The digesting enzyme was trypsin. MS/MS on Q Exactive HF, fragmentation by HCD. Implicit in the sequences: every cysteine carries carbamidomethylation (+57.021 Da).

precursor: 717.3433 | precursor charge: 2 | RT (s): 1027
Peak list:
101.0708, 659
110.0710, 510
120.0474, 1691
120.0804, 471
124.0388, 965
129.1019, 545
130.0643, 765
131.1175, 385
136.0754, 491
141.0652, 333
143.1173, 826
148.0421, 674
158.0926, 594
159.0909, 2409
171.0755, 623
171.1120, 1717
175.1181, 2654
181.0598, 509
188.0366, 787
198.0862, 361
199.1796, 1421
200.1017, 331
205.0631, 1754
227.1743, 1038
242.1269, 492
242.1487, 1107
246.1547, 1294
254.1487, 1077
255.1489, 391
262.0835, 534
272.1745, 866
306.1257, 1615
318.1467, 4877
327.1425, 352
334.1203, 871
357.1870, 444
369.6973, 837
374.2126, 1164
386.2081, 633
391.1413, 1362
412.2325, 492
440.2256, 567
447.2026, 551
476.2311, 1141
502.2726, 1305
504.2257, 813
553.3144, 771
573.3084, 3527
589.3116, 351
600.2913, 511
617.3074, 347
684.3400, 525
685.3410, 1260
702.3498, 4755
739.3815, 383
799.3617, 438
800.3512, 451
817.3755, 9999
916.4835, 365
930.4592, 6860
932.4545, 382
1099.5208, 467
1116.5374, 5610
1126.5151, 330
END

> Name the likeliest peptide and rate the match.
#1 LGM[Oxidation]WLDEAQQAR (confident, 99%)

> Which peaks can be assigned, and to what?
{"175.1181": "y1", "246.1547": "y2", "374.2126": "y3", "502.2726": "y4", "573.3084": "y5", "702.3498": "y6", "817.3755": "y7", "930.4592": "y8", "1116.5374": "y9", "171.1120": "b2", "318.1467": "b3", "504.2257": "b4", "617.3074": "b5", "158.0926": "y1-NH3", "357.1870": "y3-NH3", "684.3400": "y6-H2O", "799.3617": "y7-H2O", "800.3512": "y7-NH3", "1099.5208": "y9-NH3", "254.1487": "b3-CH4SO", "440.2256": "b4-CH4SO", "553.3144": "b5-CH4SO", "143.1173": "a2", "476.2311": "a4", "589.3116": "a5", "685.3410": "prec-CH4SO 2+", "200.1017": "int AQ", "205.0631": "int GM[Oxidation]", "306.1257": "int M[Oxidation]W-CO", "334.1203": "int M[Oxidation]W", "391.1413": "int GM[Oxidation]W", "447.2026": "int M[Oxidation]WL", "101.0708": "Imm-Q", "159.0909": "Imm-W"}

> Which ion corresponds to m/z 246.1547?
Ion y2 is the peak at m/z 246.1547: the last 2 residues (AR), charge 1+.